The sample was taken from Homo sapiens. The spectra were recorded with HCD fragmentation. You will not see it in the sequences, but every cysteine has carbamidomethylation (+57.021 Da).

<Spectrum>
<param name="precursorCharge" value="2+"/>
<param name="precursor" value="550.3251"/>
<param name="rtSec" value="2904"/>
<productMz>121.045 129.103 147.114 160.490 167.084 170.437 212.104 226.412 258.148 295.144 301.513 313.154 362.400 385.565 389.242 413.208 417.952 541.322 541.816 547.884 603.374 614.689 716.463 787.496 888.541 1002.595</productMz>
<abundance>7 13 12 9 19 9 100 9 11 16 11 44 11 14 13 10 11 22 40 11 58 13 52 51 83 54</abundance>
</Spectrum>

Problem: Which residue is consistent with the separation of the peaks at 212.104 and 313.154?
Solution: That is a gap of 101.050, so it matches threonine (T) (residue mass 101.048).

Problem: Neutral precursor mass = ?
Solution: The m/z less the proton mass (1.00728), all multiplied by 2, is 1098.636 Da.

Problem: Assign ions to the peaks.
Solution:
y1-H2O	129.103
y1	147.114
b2	212.104
y2-H2O	258.148
b3-H2O	295.144
b3	313.154
y3	389.242
prec-H2O++	541.322
prec-NH3++	541.816
y5	603.374
y6	716.463
y7	787.496
y8	888.541
y9	1002.595

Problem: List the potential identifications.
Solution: PNTALTLLEK, probability 99%

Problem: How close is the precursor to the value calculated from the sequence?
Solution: The mass error is +6.5 ppm, as the calculated m/z is 550.3215.

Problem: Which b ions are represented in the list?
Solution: b2 and b3.

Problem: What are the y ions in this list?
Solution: y1, y3, y5, y6, y7, y8 and y9.

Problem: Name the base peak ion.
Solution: You are looking at b2 at m/z 212.104, which corresponds to the first 2 residues (PN), charge 1+.